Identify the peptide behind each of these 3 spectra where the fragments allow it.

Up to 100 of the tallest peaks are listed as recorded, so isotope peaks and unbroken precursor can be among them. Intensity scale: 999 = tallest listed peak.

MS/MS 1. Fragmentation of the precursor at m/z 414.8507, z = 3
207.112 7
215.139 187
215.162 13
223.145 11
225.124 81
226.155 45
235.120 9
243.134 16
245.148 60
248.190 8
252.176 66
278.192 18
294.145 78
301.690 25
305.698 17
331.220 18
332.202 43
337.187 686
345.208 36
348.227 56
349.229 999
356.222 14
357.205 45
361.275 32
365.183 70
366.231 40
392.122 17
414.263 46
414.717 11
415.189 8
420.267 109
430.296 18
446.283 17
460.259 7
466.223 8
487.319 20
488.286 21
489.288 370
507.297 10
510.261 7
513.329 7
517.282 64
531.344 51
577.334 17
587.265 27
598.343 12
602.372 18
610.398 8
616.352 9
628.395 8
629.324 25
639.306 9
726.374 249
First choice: none found

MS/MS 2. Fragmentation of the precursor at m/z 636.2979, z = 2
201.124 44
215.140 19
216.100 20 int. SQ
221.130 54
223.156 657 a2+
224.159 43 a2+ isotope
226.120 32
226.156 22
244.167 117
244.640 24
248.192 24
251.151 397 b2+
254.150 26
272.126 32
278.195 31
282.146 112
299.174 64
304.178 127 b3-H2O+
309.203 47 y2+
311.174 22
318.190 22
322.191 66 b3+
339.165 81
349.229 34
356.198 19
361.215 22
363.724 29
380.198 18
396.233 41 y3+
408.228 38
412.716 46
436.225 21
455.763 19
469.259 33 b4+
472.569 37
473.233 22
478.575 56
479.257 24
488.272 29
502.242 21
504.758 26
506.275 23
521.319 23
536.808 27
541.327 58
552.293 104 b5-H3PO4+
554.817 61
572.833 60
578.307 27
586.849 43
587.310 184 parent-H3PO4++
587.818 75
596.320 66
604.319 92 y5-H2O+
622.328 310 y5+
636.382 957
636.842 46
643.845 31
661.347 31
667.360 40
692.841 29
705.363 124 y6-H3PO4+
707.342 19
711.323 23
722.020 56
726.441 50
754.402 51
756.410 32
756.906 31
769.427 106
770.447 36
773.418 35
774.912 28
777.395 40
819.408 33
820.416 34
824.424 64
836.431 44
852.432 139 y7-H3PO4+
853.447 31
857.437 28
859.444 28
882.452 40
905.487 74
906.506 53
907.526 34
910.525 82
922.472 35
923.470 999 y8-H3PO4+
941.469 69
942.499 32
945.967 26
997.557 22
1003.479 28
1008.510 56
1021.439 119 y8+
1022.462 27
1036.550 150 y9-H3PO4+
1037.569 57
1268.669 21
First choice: HIAFT[+79.9663]PESQR[+6.0201] 0.99
Source protein: Serine/threonine-protein phosphatase 6 regulatory subunit 3 (PPP6R3, Q5H9R7)
Organism: Homo sapiens

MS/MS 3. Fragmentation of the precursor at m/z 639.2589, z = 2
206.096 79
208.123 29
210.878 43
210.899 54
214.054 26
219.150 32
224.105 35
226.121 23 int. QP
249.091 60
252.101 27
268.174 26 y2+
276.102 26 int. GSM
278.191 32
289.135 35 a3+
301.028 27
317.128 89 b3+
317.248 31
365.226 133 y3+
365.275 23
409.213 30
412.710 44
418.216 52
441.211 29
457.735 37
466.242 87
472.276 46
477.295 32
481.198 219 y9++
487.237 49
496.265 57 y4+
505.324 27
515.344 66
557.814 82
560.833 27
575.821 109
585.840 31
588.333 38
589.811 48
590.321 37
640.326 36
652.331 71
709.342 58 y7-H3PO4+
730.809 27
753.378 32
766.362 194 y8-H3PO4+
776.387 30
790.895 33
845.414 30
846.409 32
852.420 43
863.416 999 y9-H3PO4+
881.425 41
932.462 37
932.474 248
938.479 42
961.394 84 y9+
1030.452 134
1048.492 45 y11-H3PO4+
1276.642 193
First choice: MGQPGS[+79.9663]GSMPSR[+6.0201] 0.60 or MGQPGSGS[+79.9663]MPSR[+6.0201] 0.35
Positional isomers that this scan does not fully resolve.
Source protein: Ataxin-2 (ATXN2, Q99700)
Organism: Homo sapiens

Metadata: The sample was sourced from Homo sapiens. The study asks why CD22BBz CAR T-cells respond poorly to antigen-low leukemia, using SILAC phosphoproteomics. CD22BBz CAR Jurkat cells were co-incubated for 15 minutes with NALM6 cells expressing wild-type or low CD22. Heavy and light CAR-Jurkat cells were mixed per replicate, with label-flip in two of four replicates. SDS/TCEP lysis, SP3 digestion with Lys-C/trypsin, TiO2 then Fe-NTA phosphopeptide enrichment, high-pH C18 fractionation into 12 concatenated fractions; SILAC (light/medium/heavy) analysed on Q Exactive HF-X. Digestion enzyme: trypsin. Note that the instrument was Q Exactive HF-X. Fragments with a clear isotope pattern were recalculated as singly charged ions.